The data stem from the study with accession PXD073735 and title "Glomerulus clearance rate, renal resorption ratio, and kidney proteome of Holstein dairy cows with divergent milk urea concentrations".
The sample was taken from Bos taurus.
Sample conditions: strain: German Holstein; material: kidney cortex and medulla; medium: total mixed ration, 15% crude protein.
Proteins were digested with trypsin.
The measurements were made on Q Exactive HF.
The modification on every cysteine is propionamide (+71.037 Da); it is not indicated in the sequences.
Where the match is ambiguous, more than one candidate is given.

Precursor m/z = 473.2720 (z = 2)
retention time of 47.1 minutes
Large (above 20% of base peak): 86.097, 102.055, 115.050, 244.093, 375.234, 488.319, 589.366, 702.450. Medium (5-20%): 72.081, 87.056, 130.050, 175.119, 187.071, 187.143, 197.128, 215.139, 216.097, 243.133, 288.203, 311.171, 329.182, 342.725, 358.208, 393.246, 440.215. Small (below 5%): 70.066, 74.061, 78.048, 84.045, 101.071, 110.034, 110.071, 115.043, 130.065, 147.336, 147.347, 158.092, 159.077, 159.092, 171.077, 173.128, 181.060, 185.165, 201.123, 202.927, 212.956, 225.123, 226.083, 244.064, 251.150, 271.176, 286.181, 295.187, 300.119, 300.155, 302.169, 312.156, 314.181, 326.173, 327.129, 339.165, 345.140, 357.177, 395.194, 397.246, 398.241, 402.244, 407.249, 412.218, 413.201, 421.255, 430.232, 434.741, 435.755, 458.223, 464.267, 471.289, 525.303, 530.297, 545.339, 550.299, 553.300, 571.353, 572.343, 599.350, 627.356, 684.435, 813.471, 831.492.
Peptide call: GGELTISLR (0.99)
Modifications: none
Mass error: +0.4 ppm
Share of listed intensity explained: 85%
Bond coverage: 7 of 8
Protein: Phenazine biosynthesis-like domain-containing protein (PBLD, Q2HJF4)
Taxon: Bos taurus
Order not shown by the fragments: none
Assigned peaks: 175.12 -> y1; 288.20 -> y2; 375.23 -> y3; 488.32 -> y4; 589.37 -> y5; 295.19 -> y5^2; 702.45 -> y6; 831.49 -> y7; 115.05 -> b2; 244.09 -> b3; 357.18 -> b4; 458.22 -> b5; 158.09 -> y1-NH3; 271.18 -> y2-NH3; 358.21 -> y3-NH3; 471.29 -> y4-NH3; 571.35 -> y5-H2O; 572.34 -> y5-NH3; 286.18 -> y5-H2O^2; 684.44 -> y6-H2O; 342.73 -> y6-H2O^2; 407.25 -> y7-H2O^2; 435.76 -> y8-H2O^2; 226.08 -> b3-H2O; 339.17 -> b4-H2O; 440.22 -> b5-H2O; 553.30 -> b6-H2O; 87.06 -> a2; 216.10 -> a3; 329.18 -> a4; 430.23 -> a5; 464.27 -> parent-H2O^2; 159.08 -> int GE-CO; 173.13 -> int IS-CO; 187.07 -> int GE; 187.14 -> int LT-CO; 197.13 -> int LT-H2O; 201.12 -> int IS; 215.14 -> int LT; 225.12 -> int EL-H2O; 243.13 -> int EL; 300.16 -> int GEL; 302.17 -> int TIS; 74.06 -> imm. T; 84.05 -> imm. E-H2O; 86.10 -> imm. L/I; 102.06 -> imm. E